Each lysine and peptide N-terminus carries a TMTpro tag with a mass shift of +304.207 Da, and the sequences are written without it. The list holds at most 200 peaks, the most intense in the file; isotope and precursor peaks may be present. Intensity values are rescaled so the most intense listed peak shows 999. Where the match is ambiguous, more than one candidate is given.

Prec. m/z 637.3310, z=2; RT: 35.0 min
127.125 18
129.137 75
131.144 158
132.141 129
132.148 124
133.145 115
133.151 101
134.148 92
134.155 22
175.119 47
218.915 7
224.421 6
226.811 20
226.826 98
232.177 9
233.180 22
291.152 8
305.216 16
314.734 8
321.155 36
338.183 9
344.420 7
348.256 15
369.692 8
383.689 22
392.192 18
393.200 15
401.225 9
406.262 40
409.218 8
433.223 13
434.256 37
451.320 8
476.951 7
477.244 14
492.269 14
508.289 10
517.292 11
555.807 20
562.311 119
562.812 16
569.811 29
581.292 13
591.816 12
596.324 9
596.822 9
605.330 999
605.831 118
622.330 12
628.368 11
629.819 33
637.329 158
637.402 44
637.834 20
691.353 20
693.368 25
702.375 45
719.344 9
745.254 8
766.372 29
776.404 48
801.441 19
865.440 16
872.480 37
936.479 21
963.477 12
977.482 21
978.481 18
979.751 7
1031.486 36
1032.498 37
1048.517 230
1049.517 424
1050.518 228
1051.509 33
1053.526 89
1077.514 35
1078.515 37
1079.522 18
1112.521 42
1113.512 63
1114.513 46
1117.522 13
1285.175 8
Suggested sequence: EM[+15.9949]ANVAYR
Probability: 90%
Other possibilities: nothing close
Modified residues: oxidation on M2
Elemental formula: C48[13C]7H89N13[15N]2O17S
Monoisotopic mass: 1272.6457 Da
Error: +1.4 ppm
Matched intensity: 56%
Backbone bonds with an ion: 7 of 7
Order not fixed by the main ion series: none
Fragment matches: reporter (127.125) | reporter (129.137) | reporter (131.144) | reporter (132.141) | reporter (132.148) | reporter (133.145) | reporter (133.151) | reporter (134.148) | reporter (134.155) | y1 (175.119) | intact tag (305.216) | y2-NH3 (321.155) | y2 (338.183) | y3-NH3 (392.192) | a1 (406.262) | y3 (409.218) | b1 (434.256) | y4 (508.289) | b2-CH4SO (517.292) | b2 (581.292) | p-CH4SO++ (605.330) | p-CH4SO++ iso1 (605.831) | y5 (622.330) | p++ (637.329) | p++ iso1 (637.834) | y6 (693.368) | b4-CH4SO (702.375) | b4 (766.372) | y7-CH4SO (776.404) | b5-CH4SO (801.441) | b5 (865.440) | b6-CH4SO (872.480) | b6 (936.479)

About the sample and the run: Proteins were proteolysed with trypsin. Data acquired on Orbitrap Fusion Lumos.